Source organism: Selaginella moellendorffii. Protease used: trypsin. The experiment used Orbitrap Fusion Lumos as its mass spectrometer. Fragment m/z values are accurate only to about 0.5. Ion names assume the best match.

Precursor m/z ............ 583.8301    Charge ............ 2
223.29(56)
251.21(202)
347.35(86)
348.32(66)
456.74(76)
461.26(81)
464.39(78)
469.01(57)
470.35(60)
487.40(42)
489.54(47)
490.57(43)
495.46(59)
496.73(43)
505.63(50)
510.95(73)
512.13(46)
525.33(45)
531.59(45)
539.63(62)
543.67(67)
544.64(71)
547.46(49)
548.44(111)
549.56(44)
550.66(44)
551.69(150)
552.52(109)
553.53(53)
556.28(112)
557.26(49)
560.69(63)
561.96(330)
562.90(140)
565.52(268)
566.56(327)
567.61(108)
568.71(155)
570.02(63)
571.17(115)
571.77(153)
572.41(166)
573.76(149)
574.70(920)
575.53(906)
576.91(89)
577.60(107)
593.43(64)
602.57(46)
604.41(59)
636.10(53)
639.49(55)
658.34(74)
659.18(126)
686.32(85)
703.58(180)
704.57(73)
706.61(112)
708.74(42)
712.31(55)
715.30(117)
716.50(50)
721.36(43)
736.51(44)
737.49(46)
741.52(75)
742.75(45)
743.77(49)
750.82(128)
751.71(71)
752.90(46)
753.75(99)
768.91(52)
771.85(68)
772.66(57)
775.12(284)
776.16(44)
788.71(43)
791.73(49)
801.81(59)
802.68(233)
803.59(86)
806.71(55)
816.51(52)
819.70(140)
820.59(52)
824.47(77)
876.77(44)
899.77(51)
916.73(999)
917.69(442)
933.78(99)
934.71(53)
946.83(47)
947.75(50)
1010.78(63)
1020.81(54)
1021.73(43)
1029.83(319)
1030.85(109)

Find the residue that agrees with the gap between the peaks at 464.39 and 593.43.
The peaks are 129.04 apart, matching glutamate (E) with residue mass 129.04.

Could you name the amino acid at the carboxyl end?
K = lysine.

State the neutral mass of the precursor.
1165.646 Da, obtained as 2 × (m/z − 1.00728).

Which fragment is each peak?
  703.58 y6
  802.68 y7 +V
  916.73 y8 +N
  1029.83 y9 +L
  251.21 b2 +HL
  464.39 b4 +NV
  593.43 b5 +E
  706.61 b6 +L
  819.70 b7 +L
  933.78 b8 +N
  1020.81 b9 +S
  347.35 b3-H2O
  223.29 a2
  565.52 a5
  704.57 y6 isotope
  803.59 y7 isotope
  820.59 b7 isotope
  917.69 y8 isotope
  934.71 b8 isotope
  1021.73 b9 isotope
  1030.85 y9 isotope

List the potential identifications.
HLNVELLNSK [0.99]

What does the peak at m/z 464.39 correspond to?
The peak at m/z 464.39 is the ion b4, which here means the first 4 residues (HLNV), charge 1+.

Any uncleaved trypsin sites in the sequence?
Count: 0.

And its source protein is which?
Uncharacterized protein AO1-1 (AO1-1, D8S343), residues 1246 to 1255.

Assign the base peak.
m/z 916.73: y8, the last 8 residues (NVELLNSK), charge 1+.